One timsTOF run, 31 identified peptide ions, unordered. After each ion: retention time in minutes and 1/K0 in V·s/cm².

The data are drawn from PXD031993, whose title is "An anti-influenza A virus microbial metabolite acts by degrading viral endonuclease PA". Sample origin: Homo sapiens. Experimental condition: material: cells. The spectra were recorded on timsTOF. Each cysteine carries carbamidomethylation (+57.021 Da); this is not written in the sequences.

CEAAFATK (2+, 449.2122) RT 12.4 min; 1/K0 = 0.805
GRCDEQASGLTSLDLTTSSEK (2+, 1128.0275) RT 39.0 min; 1/K0 = 1.240
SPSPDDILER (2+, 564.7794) RT 35.4 min; 1/K0 = 0.882
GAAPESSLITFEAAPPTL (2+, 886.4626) RT 82.2 min; 1/K0 = 1.120
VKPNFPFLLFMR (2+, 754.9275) RT 83.1 min; 1/K0 = 1.036
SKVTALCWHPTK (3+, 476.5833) RT 23.1 min; 1/K0 = 0.793
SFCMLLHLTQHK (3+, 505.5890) RT 48.6 min; 1/K0 = 0.775
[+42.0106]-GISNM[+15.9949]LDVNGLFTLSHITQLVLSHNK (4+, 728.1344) RT 82.8 min; 1/K0 = 0.979
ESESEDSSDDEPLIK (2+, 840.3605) RT 25.3 min; 1/K0 = 1.050
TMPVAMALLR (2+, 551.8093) RT 66.8 min; 1/K0 = 0.883
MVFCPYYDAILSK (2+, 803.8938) RT 72.4 min; 1/K0 = 1.084
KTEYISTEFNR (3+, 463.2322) RT 25.3 min; 1/K0 = 0.785
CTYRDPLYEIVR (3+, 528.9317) RT 50.4 min; 1/K0 = 0.805
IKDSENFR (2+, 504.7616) RT 8.4 min; 1/K0 = 0.869
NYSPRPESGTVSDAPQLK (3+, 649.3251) RT 24.5 min; 1/K0 = 0.850
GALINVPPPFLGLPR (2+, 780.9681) RT 83.2 min; 1/K0 = 1.058
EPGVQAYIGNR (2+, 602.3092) RT 31.2 min; 1/K0 = 0.905
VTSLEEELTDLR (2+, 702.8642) RT 62.6 min; 1/K0 = 1.002
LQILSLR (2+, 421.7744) RT 51.6 min; 1/K0 = 0.795
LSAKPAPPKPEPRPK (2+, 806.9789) RT 7.7 min; 1/K0 = 1.074
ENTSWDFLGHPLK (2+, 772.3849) RT 58.2 min; 1/K0 = 1.064
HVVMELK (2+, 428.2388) RT 17.1 min; 1/K0 = 0.842
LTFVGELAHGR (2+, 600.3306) RT 40.4 min; 1/K0 = 0.963
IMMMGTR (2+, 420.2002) RT 27.1 min; 1/K0 = 0.768
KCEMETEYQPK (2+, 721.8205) RT 12.5 min; 1/K0 = 1.002
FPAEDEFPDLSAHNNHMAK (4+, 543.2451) RT 42.1 min; 1/K0 = 0.808
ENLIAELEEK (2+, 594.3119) RT 57.5 min; 1/K0 = 0.924
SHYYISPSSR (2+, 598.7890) RT 14.6 min; 1/K0 = 0.928
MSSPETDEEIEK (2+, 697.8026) RT 17.9 min; 1/K0 = 0.985
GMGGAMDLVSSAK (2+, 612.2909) RT 41.2 min; 1/K0 = 0.940
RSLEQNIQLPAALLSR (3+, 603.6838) RT 63.1 min; 1/K0 = 0.835